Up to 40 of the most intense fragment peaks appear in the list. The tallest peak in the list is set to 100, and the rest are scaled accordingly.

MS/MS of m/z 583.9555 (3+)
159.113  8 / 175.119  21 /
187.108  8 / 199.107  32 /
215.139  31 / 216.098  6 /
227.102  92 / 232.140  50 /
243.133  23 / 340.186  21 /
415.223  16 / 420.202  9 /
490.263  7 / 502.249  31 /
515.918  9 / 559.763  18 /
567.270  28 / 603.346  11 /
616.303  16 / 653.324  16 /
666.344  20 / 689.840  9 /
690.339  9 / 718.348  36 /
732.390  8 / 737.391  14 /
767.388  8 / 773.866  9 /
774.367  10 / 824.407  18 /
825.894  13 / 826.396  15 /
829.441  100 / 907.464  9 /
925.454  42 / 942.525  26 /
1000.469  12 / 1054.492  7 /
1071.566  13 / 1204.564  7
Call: VSQGFIDSVQDRADGR
Conf.: 99%
Elemental formula: C72H116N24O27
Theoretical neutral mass: 1748.8442 Da
Bond coverage: 9 of 15
Protein: Formate--tetrahydrofolate ligase (fhs1, Q5LNV0)
Order not shown by the fragments: S8-D14
Peak labels:
159.11: a2
175.12: y1
187.11: b2
232.14: y2
502.25: y9²⁺
559.76: y10²⁺
616.30: y11²⁺
689.84: y12²⁺
690.34: y12²⁺ M+1
718.35: y13²⁺
773.87: y14-NH3²⁺
774.37: y14-NH3²⁺ M+1
825.89: y15²⁺
826.40: y15²⁺ M+1

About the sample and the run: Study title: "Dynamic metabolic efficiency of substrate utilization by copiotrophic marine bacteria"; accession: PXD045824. Organisms in this study: Alteromonas macleodii and Ruegeria pomeroyi DSS-3. Two copiotrophic marine bacteria, Ruegeria pomeroyi DSS-3 and Alteromonas macleodii MIT1002, were grown in batch culture on glucose, acetate, or both at equal carbon equivalents. Growth, uptake, respiration and gene and protein expression were followed through the growth cycle to understand determinants of bacterial growth and carbon use efficiency. Proteomes of biological triplicates were measured by label-free LC-MS/MS. Experimental condition: strain: DSS-3; material: cells; medium: acetate. Digested with trypsin. The instrument was Orbitrap Fusion.